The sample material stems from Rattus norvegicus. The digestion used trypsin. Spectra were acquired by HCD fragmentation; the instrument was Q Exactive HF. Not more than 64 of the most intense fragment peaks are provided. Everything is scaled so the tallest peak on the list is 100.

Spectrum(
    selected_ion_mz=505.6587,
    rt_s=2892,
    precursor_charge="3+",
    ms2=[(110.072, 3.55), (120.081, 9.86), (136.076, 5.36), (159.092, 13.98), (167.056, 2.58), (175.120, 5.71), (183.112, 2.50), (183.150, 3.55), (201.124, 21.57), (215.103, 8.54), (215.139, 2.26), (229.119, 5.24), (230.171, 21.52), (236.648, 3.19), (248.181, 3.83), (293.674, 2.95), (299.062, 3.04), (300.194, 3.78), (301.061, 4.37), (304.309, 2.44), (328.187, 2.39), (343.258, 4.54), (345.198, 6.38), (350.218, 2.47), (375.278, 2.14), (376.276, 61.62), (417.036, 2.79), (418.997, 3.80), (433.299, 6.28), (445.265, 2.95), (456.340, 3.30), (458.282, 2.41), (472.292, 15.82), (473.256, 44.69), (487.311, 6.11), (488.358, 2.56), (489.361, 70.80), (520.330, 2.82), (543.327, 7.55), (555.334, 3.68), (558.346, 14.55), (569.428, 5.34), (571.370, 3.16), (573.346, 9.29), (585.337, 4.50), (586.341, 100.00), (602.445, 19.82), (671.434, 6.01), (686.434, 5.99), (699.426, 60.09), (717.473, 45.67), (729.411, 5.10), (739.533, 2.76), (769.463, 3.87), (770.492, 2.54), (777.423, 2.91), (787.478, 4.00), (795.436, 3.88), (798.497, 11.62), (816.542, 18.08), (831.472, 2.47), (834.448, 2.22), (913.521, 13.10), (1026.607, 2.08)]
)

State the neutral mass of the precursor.
Using (m/z − 1.00728) × 3, the mass is 1513.954 Da.

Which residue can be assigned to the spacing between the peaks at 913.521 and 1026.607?
The gap amounts to 113.086; the matching residue is leucine or isoleucine (L/I) at residue mass 113.084.

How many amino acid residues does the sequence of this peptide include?
9 residues long.

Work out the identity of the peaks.
376.28 → y1 +K[+229.1629]
489.36 → y2 +L
602.45 → y3 +L
717.47 → y4 +N[+0.9840]
816.54 → y5 +V
345.20 → b1 +[+229.1629]-D
473.26 → b2 +Q
586.34 → b3 +L
699.43 → b4 +I
798.50 → b5 +V
913.52 → b6 +N[+0.9840]
1026.61 → b7 +L
445.27 → a2
558.35 → a3
671.43 → a4
201.12 → int(N[+0.9840]L-CO)
215.10 → int(VN[+0.9840])
229.12 → int(N[+0.9840]L)
328.19 → int(IVN[+0.9840])
230.17 → whole tag

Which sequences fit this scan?
[+229.1629]-DQLIVN[+0.9840]LLK[+229.1629]
How sure: 0.99